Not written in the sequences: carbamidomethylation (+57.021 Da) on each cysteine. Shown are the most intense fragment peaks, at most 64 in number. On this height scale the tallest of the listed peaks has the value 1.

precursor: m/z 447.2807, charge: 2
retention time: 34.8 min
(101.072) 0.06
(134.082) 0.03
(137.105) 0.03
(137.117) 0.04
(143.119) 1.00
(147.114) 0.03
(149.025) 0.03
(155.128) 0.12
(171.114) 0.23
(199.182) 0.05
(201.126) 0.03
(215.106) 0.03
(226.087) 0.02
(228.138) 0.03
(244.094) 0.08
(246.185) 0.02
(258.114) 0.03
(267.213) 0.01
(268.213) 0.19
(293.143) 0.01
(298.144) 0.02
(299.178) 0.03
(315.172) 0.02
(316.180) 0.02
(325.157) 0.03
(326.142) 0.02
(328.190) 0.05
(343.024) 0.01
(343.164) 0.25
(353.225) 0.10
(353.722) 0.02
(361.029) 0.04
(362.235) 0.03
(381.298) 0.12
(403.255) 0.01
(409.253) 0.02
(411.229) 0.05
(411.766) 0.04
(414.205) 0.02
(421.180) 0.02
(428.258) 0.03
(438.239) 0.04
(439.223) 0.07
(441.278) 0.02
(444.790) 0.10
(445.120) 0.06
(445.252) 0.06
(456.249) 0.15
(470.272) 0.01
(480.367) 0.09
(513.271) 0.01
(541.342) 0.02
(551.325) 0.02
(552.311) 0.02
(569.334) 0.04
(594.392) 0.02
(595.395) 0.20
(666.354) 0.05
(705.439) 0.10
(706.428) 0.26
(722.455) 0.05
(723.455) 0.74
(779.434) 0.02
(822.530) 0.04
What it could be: {"AVQDVILK(+8)": "99%"}
Modified residues: a heavy SILAC label on K8 | Intensity explained: 78% | Bond coverage: 7 of 7 | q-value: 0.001 | Protein: Bifunctional aldehyde-alcohol dehydrogenase AdhE (adhE, P0A9Q8) | Organism: Escherichia coli | Measured neutral mass: 892.547 Da | Order not shown by the fragments: none
Ion assignments:
155.128	y1
268.213	y2
381.298	y3
480.367	y4
595.395	y5
723.455	y6
362.235	y6^2
822.530	y7
411.766	y7^2
171.114	b2
299.178	b3
414.205	b4
513.271	b5
137.117	y1-H2O
705.439	y6-H2O
706.428	y6-NH3
353.225	y6-H2O^2
403.255	y7-NH3^2
143.119	a2
215.106	int. DV
228.138	int. VQ
244.094	int. QD
328.190	int. DVI
343.164	int. VQD
441.278	int. DVIL
456.249	int. QDVI
101.072	imm Q
353.722	y6-H2O^2 13C

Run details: Species sampled: Escherichia coli. Enzyme: trypsin. Peptides were fragmented with HCD and the spectra were recorded on LTQ Orbitrap Elite.